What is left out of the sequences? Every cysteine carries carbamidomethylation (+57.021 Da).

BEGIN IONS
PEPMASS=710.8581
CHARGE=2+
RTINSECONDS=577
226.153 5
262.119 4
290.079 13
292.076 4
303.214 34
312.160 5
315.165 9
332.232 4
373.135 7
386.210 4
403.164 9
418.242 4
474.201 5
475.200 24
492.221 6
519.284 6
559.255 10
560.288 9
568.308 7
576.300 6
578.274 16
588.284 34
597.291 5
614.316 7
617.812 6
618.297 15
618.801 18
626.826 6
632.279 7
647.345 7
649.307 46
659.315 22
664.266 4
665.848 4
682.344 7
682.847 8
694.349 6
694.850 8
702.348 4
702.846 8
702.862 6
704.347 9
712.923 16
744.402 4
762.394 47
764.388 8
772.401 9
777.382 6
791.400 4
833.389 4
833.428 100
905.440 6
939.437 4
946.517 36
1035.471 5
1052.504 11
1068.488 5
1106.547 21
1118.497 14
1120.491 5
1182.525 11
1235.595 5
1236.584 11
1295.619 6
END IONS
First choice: GKECIAIACDKR
Reliability: confident, 99%
Modified residues: only the fixed ones
Chemical formula: C57H101N19O19S2
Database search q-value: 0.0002
Observed mass: 1419.702 Da
Peaks accounted for: y2 at 303.214 | y3 at 418.242 | y4 at 578.274 | y5 at 649.307 | y6 at 762.394 | y7 at 833.428 | y8 at 946.517 | y9 at 1106.547 | y10 at 1235.595 | y10^2 at 618.297 | y11^2 at 682.344 | b3 at 315.165 | b4 at 475.200 | b5 at 588.284 | b6 at 659.315 | b7 at 772.401 | b10 at 1118.497 | y5-NH3 at 632.279 | a5 at 560.288 | precursor-NH3^2 at 702.348 | int EC at 290.079 | int ECI at 403.164 | int ECIA at 474.201 | y10^2+i at 618.801 | y11^2+i at 682.847

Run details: organism=Adineta vaga. Conditions of this sample: material: whole animal soluble protein extract. The peptides result from digestion with trypsin. MS/MS acquired on timsTOF Pro.